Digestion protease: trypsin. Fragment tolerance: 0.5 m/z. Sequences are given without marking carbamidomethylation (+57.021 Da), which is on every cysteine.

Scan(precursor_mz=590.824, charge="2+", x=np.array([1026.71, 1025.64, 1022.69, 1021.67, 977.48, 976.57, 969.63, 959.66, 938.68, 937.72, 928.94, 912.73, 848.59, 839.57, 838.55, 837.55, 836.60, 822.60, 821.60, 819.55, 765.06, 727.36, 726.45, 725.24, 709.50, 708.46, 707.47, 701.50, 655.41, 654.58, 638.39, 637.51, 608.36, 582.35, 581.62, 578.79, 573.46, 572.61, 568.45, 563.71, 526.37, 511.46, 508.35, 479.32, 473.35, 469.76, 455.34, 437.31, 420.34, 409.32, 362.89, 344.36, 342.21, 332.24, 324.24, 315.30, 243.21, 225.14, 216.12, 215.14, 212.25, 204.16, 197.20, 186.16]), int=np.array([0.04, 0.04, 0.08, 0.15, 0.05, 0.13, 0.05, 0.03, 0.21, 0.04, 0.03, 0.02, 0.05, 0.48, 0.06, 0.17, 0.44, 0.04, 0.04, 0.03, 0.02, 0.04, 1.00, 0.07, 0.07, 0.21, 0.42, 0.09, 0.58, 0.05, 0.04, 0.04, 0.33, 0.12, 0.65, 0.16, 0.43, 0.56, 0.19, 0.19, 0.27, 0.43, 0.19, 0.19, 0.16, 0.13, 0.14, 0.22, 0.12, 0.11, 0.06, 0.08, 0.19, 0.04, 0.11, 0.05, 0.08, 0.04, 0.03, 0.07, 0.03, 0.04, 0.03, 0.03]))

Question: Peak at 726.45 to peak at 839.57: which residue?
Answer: The gap amounts to 113.12; the matching residue is leucine or isoleucine (L/I) at residue mass 113.08.

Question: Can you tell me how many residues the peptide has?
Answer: Peptide length = 11 residues.

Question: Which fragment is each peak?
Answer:
ion	m/z
y(2)	212.25
y(5)	568.45
y(6)	655.41
y(7)	726.45
y(8)	839.57
y(8) 2+	420.34
y(9)	938.68
y(9) 2+	469.76
b(2)	243.21
b(3)	342.21
b(4)	455.34
b(5)	526.37
b(9)	969.63
b(10)	1026.71
y(6)-NH3	638.39
y(8)-H2O	821.60
b(2)-H2O	225.14
b(3)-H2O	324.24
b(5)-H2O	508.35
a(2)	215.14
b(4)-H2O or y(4)-NH3	437.31
precursor-H2O 2+	581.62

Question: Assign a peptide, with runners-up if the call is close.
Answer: EIVIASNNQGK(+8) (very high, 99%)

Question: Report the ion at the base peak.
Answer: The signal at m/z 726.45 corresponds to y(7), namely the last 7 residues (ASNNQGK), charge 1+.

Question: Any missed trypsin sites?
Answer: None were missed.